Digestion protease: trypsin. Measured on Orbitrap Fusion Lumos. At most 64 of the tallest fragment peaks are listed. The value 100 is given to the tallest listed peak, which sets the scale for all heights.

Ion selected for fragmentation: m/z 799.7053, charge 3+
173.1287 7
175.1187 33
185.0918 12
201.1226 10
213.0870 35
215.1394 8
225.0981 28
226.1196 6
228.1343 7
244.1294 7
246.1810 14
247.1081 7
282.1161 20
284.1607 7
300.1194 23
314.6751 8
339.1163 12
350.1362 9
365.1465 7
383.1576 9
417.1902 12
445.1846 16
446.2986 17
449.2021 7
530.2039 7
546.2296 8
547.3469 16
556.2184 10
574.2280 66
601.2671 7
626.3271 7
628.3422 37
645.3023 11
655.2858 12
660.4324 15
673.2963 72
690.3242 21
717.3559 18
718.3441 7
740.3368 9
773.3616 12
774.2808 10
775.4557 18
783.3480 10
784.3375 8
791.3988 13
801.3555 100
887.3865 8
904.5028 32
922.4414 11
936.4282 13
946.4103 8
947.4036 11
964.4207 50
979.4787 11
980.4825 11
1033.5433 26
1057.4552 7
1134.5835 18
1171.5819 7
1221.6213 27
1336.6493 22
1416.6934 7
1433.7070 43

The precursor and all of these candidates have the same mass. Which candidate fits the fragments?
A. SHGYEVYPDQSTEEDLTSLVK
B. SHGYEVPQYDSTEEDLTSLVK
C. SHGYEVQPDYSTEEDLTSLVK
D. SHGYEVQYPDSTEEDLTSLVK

The answer is D, SHGYEVQYPDSTEEDLTSLVK. Matching b and y ions: 14 for A, 15 for B, 15 for C and 19 for D.

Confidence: 90%
Peak assignments: 246.1810 y2, 446.2986 y4, 547.3469 y5, 660.4324 y6, 775.4557 y7, 904.5028 y8, 1033.5433 y9, 1134.5835 y10, 1221.6213 y11, 1336.6493 y12, 1433.7070 y13, 717.3559 y13²⁺, 225.0981 b2, 282.1161 b3, 445.1846 b4, 574.2280 b5, 673.2963 b6, 801.3555 b7, 964.4207 b8, 215.1394 y4-NH3²⁺, 1416.6934 y13-NH3, 556.2184 b5-H2O, 655.2858 b6-H2O, 783.3480 b7-H2O, 784.3375 b7-NH3, 946.4103 b8-H2O, 417.1902 a4, 546.2296 a5, 645.3023 a6, 773.3616 a7, 936.4282 a8, 173.1287 SL-CO internal, 185.0918 PD-CO internal, 201.1226 SL internal, 213.0870 PD internal, 228.1343 VQ internal, 300.1194 PDS internal, 350.1362 GYE internal, 449.2021 GYEV internal